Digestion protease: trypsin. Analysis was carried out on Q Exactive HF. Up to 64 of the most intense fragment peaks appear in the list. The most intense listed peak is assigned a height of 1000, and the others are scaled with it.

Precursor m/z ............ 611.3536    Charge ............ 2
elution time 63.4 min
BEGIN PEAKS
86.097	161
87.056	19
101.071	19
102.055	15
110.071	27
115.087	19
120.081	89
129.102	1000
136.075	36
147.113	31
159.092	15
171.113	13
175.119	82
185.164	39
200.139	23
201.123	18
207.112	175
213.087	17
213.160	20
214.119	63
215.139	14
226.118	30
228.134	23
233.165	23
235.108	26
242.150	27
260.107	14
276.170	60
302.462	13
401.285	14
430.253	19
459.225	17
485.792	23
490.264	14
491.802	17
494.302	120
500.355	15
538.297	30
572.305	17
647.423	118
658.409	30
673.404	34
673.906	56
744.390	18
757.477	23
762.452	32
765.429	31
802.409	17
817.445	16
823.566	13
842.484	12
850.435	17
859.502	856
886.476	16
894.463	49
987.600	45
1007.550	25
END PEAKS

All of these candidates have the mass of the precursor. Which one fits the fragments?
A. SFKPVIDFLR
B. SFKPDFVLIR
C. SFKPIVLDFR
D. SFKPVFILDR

It's B: SFKPDFVLIR.

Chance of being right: 0.99
Peak labels:
86.097	imm. L/I
120.081	imm. F
175.119	y1
185.164	VL-CO internal
207.112	a2
213.087	PD internal
213.160	VL internal
235.108	b2
276.170	FK internal
401.285	y3
430.253	y7^2+
459.225	PDFV internal
485.792	y8-NH3^2+
494.302	y8^2+
500.355	y4
572.305	PDFVL internal
647.423	y5
762.452	y6
842.484	y7-NH3
859.502	y7
987.600	y8